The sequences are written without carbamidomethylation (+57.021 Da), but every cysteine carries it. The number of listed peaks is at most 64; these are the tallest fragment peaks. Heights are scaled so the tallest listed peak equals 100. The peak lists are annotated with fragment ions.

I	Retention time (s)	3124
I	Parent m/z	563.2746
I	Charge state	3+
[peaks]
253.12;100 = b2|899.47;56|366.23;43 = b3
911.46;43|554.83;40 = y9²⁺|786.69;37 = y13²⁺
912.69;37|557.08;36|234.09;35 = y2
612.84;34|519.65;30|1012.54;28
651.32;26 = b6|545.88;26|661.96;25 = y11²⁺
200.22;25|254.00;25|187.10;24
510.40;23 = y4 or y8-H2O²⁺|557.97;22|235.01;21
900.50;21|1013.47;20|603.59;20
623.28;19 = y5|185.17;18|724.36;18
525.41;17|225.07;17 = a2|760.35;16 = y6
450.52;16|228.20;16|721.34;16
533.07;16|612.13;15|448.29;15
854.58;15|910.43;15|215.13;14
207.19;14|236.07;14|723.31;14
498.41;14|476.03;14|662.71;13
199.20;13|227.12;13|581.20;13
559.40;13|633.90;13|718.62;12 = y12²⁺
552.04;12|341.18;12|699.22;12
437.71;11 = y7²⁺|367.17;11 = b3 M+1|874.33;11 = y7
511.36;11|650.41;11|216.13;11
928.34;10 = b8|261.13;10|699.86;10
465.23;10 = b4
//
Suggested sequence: DHLVN(+0.98)AYNHLFESK (very likely, 95%)
Mods: deamidation on N5; Molecular formula: C76H110N20O24; Calculated monoisotopic mass: 1686.8002 Da; Error: +1.1 ppm; Share of listed intensity explained: 33%; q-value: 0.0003; From protein: Peptidyl-prolyl cis-trans isomerase FKBP3 (Fkbp3, Q62446); Organism: Mus musculus; Measured neutral mass: 1686.802 Da

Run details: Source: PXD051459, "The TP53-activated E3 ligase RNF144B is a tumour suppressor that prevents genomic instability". This sample is of Mus musculus origin. Sample conditions: material: oncogene-expressing (E1A, HRas G12V) mouse embryonic fibroblasts; genotype: control shRNA (Renilla); medium: DMEM with 10% FBS. Cleaved with trypsin. Acquisition details: instrument Orbitrap Eclipse, fragmentation HCD. MS2 resolution: low (0.5 m/z tolerance).